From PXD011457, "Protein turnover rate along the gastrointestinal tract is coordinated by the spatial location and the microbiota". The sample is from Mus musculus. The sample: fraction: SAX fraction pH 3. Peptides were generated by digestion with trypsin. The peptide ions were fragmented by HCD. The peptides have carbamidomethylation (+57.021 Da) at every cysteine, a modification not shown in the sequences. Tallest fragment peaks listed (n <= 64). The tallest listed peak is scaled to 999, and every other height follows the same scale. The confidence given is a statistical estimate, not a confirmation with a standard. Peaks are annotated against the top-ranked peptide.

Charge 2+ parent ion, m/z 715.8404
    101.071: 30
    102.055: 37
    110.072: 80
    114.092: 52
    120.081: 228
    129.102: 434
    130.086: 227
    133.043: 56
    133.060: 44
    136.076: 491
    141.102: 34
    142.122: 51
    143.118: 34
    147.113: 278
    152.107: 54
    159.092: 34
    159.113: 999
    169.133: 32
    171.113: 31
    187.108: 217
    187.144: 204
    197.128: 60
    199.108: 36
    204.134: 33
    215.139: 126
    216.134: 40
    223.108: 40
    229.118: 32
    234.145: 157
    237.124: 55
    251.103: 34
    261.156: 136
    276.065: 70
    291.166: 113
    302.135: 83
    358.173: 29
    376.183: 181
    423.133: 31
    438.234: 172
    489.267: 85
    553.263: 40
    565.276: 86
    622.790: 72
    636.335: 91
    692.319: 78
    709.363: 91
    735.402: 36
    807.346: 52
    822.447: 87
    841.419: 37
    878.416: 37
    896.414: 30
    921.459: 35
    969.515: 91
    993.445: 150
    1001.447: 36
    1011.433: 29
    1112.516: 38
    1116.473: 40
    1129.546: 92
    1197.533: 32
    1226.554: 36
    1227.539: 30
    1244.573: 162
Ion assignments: 147.113 = y(1); 234.145 = y(2); 291.166 = y(3); 438.234 = y(4); 553.263 = y(5); 709.363 = y(6); 822.447 = y(7); 969.515 = y(8); 1129.546 = y(9); 565.276 = y(9)++; 1244.573 = y(10); 622.790 = y(10)++; 187.108 = b(2); 302.135 = b(3); 878.416 = b(7); 993.445 = b(8); 1197.533 = b(10); 129.102 = y(1)-H2O; 130.086 = y(1)-NH3; 216.134 = y(2)-H2O; 1112.516 = y(9)-NH3; 1226.554 = y(10)-H2O; 1227.539 = y(10)-NH3; 159.113 = a(2); 276.065 = internal DC; 423.133 = internal DCF; 120.081 = Imm-F; 133.043 = Imm-C(cam)
Peptide call: SVDCFLRDFGSK
Certainty: 0.99
PTMs: only the fixed ones
Calculated mass: 1429.6660 Da
Precursor mass error: +0.2 ppm
Explained intensity: 62%
Bond coverage: 10 of 11
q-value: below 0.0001
Neutral mass: 1429.666 Da